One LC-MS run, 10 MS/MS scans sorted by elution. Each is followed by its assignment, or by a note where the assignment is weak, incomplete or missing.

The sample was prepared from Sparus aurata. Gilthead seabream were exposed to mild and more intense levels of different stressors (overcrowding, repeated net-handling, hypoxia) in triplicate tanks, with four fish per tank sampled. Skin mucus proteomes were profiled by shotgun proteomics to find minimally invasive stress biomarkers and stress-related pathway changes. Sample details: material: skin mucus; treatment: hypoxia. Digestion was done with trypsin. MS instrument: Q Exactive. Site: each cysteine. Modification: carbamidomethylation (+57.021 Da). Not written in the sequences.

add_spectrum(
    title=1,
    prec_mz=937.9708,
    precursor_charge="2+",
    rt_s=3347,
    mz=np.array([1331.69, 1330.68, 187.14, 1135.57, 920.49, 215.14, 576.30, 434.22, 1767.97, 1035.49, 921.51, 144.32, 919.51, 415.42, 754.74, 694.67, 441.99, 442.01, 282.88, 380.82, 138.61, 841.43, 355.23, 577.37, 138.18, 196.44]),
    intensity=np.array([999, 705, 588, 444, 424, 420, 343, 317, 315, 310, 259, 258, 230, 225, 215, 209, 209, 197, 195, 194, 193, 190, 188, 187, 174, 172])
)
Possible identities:
#1 TLSDQPVVDTATATEQAK: weak, 60%
Neutral mass: 1873.927 Da
Peak annotations: 1331.69 -> y13 isotope; 1330.68 -> y13; 187.14 -> a2; 215.14 -> b2; 576.30 -> y5; 1035.49 -> y10

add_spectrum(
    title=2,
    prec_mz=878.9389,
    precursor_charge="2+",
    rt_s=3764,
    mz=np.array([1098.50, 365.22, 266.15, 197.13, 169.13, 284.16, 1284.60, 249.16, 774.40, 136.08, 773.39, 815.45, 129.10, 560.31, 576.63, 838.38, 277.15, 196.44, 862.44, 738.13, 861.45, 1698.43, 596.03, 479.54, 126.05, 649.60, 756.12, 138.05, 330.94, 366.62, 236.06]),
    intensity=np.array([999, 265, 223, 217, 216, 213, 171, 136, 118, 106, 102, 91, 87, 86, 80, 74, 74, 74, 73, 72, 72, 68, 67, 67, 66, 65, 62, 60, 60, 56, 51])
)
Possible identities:
#1 IYPVSVPYSNSQSTSK: strong, 90%
Modified residues: none | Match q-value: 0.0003 | Neutral mass: 1755.863 Da | Order not shown by the fragments: I1-Y2, P3-V4, P7-Y8, S9-K16
Peak annotations: 1098.50 -> y10; 266.15 -> internal-PVS-H2O; 284.16 -> internal-PVS; 1284.60 -> y12; 249.16 -> a2; 136.08 -> immonium Y; 129.10 -> y1-H2O; 560.31 -> b5; 838.38 -> y8; 277.15 -> b2

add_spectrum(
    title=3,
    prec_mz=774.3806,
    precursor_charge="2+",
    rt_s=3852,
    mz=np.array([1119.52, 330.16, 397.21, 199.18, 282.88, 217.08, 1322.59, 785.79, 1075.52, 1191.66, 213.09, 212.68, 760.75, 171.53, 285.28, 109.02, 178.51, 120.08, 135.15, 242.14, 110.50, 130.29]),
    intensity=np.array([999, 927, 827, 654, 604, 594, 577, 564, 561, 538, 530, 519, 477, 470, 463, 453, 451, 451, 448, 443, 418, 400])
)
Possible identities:
#1 TDLVNEEELTQTR: strong, 90%
Modified residues: none | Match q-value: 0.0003 | Neutral mass: 1546.747 Da | Order not shown by the fragments: T1-D2, N5-R13
Peak annotations: 1119.52 -> y9; 330.16 -> b3; 217.08 -> b2

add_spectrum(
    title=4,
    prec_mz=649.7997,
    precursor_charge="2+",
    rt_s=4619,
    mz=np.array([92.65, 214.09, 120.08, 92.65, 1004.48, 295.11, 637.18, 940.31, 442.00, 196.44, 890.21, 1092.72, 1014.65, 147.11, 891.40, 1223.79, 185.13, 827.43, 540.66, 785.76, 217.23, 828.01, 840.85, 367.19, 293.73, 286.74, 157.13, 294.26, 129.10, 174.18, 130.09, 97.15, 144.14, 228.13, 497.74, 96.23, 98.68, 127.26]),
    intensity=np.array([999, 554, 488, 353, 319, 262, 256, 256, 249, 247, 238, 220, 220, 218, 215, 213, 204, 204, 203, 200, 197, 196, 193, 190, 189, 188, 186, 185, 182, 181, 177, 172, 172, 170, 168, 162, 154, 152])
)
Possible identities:
#1 FM(ox)LDLDGTENK: strong, 90%
Modified residues: oxidation on M2 | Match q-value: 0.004 | Neutral mass: 1297.585 Da | Order not shown by the fragments: F1-M2, D4-N10
Peak annotations: 120.08 -> immonium F; 1004.48 -> y9; 295.11 -> b2; 147.11 -> y1; 891.40 -> y8; 129.10 -> y1-H2O; 130.09 -> y1-NH3

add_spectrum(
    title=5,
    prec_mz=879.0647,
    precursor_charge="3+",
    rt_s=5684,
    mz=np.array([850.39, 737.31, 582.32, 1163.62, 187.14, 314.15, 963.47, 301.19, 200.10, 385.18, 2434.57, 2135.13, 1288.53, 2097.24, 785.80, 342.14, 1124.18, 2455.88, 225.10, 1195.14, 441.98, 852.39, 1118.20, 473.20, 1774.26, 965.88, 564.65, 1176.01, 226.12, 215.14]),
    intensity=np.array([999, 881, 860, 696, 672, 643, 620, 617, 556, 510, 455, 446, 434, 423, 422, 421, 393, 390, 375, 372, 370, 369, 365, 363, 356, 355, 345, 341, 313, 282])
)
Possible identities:
#1 AQNAPCVTECVEAGNALLGCNMQK: strong, 90%
Modified residues: only the fixed ones | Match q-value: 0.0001 | Neutral mass: 2634.172 Da | Order not shown by the fragments: A1-Q2, P5-A16, G19-K24
Peak annotations: 850.39 -> y7; 737.31 -> y6; 314.15 -> b3; 963.47 -> y8; 200.10 -> b2; 385.18 -> b4

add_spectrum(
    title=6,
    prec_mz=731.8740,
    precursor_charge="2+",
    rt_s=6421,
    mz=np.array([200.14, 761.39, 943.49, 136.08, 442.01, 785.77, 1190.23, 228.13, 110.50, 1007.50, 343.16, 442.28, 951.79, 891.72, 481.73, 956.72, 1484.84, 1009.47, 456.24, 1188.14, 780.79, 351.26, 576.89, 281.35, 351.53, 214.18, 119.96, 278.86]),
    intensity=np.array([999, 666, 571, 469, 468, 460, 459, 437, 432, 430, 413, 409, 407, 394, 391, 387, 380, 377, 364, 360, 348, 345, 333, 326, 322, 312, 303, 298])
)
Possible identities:
#1 NLDIM(ox)VTMSPLGR: strong, 90%
Modified residues: oxidation on M5 | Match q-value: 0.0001 | Neutral mass: 1461.733 Da | Order not shown by the fragments: N1-L2, M5-V6, T7-S9, P10-R13
Peak annotations: 200.14 -> a2; 761.39 -> y7; 943.49 -> y9-CH4SO; 228.13 -> b2; 1007.50 -> y9; 343.16 -> b3; 442.28 -> y4; 456.24 -> b4

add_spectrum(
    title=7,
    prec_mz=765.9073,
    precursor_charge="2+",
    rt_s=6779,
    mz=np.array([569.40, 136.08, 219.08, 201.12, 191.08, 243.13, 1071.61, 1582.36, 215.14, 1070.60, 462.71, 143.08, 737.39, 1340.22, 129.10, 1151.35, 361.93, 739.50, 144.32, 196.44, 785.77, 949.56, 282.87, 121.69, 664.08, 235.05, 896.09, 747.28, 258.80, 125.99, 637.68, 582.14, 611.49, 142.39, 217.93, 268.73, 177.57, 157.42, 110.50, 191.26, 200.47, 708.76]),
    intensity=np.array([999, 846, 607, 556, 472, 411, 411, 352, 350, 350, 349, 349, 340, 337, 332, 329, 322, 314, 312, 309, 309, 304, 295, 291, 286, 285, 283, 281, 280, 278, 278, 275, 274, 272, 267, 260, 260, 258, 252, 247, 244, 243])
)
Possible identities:
#1 SMLESDEGIPLLVK: strong, 90%
Modified residues: none | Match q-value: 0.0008 | Neutral mass: 1529.800 Da | Order not shown by the fragments: S1-M2, L3-E4, S5-E7, G8-I9, P10-K14
Peak annotations: 569.40 -> y5; 219.08 -> b2; 191.08 -> a2; 1071.61 -> y10 isotope; 1070.60 -> y10; 129.10 -> y1-H2O; 739.50 -> y7

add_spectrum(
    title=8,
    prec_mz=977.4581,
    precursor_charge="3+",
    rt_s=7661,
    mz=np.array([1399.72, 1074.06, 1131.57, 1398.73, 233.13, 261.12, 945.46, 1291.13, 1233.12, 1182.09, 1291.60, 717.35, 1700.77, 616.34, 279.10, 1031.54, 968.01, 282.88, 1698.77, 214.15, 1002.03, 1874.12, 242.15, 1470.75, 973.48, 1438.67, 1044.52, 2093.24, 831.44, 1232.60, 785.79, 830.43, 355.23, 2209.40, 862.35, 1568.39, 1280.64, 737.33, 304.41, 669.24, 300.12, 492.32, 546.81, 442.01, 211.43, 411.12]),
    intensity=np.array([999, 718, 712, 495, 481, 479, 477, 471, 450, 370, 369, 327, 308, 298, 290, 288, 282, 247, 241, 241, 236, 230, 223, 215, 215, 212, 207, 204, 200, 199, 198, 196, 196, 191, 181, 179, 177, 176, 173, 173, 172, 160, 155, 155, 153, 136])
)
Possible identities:
#1 LFQNINDQMQPYFCSVDLNNNEVK: strong, 90%
Modified residues: only the fixed ones | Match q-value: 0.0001 | Neutral mass: 2929.352 Da | Order not shown by the fragments: L1-I5, N6-Q8, M9-Q10, P11-Y12, N19-K24
Peak annotations: 1131.57 -> y10; 945.46 -> y8; 1291.60 -> y11; 717.35 -> y6; 616.34 -> b5; 1698.77 -> y14; 973.48 -> b8; 1438.67 -> y12; 1044.52 -> y9; 831.44 -> y7 isotope; 830.43 -> y7

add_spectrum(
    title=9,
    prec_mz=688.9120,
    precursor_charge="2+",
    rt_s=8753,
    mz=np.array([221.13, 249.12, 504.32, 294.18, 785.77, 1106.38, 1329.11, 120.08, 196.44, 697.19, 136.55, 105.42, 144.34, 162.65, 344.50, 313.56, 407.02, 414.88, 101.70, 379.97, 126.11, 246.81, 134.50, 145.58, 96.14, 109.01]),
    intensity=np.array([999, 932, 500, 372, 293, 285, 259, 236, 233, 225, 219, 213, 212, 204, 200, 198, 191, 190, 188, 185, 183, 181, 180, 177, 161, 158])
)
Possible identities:
#1 TFVALILDPIFK: strong, 90%
Modified residues: none | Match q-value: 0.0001 | Neutral mass: 1375.809 Da | Order not shown by the fragments: T1-F2, V3-D8, P9-I10, F11-K12
Peak annotations: 221.13 -> a2; 249.12 -> b2; 504.32 -> y4; 294.18 -> y2; 120.08 -> immonium F

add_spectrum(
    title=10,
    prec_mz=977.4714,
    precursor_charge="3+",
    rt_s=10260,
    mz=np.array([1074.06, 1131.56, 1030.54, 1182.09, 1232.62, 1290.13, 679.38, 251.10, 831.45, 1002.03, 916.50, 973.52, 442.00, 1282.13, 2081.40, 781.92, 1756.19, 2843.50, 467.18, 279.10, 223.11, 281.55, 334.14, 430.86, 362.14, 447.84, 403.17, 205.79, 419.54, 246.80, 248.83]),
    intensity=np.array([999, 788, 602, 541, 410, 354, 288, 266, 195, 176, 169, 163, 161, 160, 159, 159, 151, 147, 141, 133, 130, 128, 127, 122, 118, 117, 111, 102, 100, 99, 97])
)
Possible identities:
#1 TSYDTTDSGGNAVVLQLEERDEVYLR: strong, 90%
Modified residues: none | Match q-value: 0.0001 | Neutral mass: 2929.392 Da | Order not shown by the fragments: T1-Y3, A12-V13, L15-D21, E22-R26
Peak annotations: 1074.06 -> y19^2+; 1131.56 -> y20^2+; 1030.54 -> y18^2+; 1182.09 -> y21^2+; 1232.62 -> y22^2+; 1290.13 -> y23^2+; 679.38 -> y5; 251.10 -> internal-SY; 831.45 -> y13^2+; 1002.03 -> y17^2+; 916.50 -> y15^2+; 973.52 -> y16^2+; 781.92 -> y12^2+; 467.18 -> b4; 279.10 -> internal-YD; 223.11 -> internal-SY-CO; 334.14 -> b3-H2O